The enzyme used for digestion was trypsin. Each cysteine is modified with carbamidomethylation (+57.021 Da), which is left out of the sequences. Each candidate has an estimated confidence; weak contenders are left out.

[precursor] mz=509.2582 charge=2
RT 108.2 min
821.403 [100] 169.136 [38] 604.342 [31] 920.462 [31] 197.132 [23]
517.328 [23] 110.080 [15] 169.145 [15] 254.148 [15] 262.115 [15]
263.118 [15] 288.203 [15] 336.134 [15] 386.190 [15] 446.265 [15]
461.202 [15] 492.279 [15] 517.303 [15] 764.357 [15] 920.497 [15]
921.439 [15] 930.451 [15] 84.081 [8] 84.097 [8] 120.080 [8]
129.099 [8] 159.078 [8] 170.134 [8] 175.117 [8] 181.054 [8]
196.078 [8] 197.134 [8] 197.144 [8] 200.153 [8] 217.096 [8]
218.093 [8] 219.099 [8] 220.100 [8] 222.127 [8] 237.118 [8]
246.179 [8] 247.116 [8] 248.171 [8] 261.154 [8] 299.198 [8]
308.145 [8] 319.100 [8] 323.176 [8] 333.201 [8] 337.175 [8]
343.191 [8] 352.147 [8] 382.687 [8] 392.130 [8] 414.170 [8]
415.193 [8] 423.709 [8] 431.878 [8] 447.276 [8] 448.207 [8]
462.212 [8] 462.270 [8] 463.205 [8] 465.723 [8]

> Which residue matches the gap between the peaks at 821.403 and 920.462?
Measured gap 99.059 versus residue mass 99.068: a match to valine (V).

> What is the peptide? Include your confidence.
PVGCSASALR 0.99

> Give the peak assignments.
821.40  y8+
169.14  a2+
604.34  y6+
920.46  y9+
197.13  b2+
254.15  b3+
288.20  y2+
446.27  y4+
517.30  y5+
764.36  y7+
175.12  y1+
319.10  int CSA
343.19  int ASAL
382.69  y7++
414.17  b4+
447.28  y4+ iso1